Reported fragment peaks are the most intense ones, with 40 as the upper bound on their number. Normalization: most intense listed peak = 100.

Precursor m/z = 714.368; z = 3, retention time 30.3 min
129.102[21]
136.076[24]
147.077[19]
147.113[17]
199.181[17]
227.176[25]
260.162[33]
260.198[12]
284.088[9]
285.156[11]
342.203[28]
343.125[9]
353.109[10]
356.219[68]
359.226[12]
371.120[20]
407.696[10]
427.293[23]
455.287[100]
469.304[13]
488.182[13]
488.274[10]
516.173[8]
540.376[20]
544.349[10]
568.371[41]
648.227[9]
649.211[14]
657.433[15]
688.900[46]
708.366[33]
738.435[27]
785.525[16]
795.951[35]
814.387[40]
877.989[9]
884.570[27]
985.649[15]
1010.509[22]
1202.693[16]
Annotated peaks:
mz,ion
147.113,y1
260.198,y2
544.349,y5
657.433,y6
785.525,y7
985.649,y9
688.900,y13^2
738.435,y14^2
795.951,y15^2
129.102,y1-18
284.088,b3-17
371.120,b4-17
648.227,b6-18
649.211,b6-17
708.366,parent-18^3
285.156,int. ANV
136.076,immonium Y
Plausible peptides:
  QGDSYDVGNGYTVKIANVLK (confidence 0.90)
Modifications: none; Molecular formula: C94H149N25O32; Calculated monoisotopic mass: 2140.0800 Da; Matched intensity: 37%; Backbone bonds with an ion: 9 of 19; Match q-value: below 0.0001; From protein: S-layer protein (slp, Q6M088); Protein positions: 283-302

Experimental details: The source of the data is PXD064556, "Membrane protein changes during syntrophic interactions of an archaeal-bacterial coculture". The study's record names Nitratidesulfovibrio vulgaris str. Hildenborough and Methanococcus maripaludis S2. Sample details: treatment: monoculture; material: whole cells; medium: CCMA medium, anaerobic, 37 °C; time: stationary phase. Digestion: trypsin. The instrument was Orbitrap Exploris 480, and the fragmentation method was HCD.